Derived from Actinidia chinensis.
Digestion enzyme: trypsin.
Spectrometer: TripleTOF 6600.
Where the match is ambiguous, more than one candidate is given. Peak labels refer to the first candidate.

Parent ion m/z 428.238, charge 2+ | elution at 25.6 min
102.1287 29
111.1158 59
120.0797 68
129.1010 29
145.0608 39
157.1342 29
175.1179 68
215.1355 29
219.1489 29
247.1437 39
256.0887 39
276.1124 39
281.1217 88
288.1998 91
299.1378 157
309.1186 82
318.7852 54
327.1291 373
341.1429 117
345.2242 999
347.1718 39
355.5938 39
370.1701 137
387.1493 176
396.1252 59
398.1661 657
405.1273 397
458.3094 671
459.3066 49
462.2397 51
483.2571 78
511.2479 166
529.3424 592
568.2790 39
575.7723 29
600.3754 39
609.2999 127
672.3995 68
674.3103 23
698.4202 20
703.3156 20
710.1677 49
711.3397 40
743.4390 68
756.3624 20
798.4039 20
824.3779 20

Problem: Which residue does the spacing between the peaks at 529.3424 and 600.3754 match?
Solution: The observed gap, 71.0330, agrees with the residue mass of alanine (A), 71.0371.

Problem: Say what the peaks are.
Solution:
GS internal 145.0608
y1 175.1179
b3 256.0887
y2 288.1998
b4-H2O 309.1186
b4 327.1291
y3 345.2242
a5 370.1701
b5 398.1661
y4 458.3094
a6 483.2571
b6 511.2479
y5 529.3424
b7 568.2790
y6 600.3754

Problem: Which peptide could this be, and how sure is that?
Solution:
  [Gln->pyro-Glu]-QGSAAIGLR | 99%